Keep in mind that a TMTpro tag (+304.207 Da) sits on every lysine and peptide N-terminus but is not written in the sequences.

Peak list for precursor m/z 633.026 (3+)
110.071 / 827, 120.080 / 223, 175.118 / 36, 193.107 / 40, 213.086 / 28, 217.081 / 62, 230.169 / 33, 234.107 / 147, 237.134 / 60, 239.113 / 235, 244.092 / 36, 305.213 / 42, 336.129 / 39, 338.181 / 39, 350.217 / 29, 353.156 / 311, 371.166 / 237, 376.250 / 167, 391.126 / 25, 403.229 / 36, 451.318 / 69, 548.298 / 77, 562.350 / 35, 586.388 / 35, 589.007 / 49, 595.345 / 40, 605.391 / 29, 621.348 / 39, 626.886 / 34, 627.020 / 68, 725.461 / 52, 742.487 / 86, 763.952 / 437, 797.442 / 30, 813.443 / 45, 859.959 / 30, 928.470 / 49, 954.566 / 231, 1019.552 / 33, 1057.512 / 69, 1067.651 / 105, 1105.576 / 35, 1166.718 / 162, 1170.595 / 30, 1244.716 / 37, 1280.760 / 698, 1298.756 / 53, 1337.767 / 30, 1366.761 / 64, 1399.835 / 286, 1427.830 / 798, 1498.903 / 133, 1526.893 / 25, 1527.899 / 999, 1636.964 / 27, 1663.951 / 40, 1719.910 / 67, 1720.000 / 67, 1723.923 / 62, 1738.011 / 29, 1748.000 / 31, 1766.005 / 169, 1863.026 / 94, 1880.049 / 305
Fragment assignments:
y2 234.107
y3 371.166
b1 376.250
b3 586.388
b4 742.487
b6 954.566
b7 1067.651
b8 1166.718
b9 1280.760
b10 1427.830
b11 1526.893
b11(2+) 763.952
b12 1663.951
y2-NH3 217.081
y3-H2O 353.156
b4-NH3 725.461
a10 1399.835
a11 1498.903
p-H2O(3+) 627.020
internal PD 213.086
internal VH 237.134
internal HT 239.113
internal VHT 338.181
imm. H 110.071
imm. F 120.080
cleaved tag 305.213
Assignment: APIRPDIVNFVHTN
Assignment confidence: confident, 99%
PTMs: only the fixed ones; Theoretical neutral mass: 1896.0542 Da; Explained intensity: 65%; Protein's organism: Mus musculus; Measured neutral mass: 1896.056 Da; Termini: one end was not made by the enzyme; Order taken from the database: P2-I3, P5-D6, T13-N14

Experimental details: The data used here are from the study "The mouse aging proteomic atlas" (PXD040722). The sample was sourced from Mus musculus. Experimental condition: strain: C57BL/6J; genotype: wild type; mixed in run: ages 6, 15, 24 and 30 months. Digest: trypsin. Instrument: Orbitrap Fusion Lumos.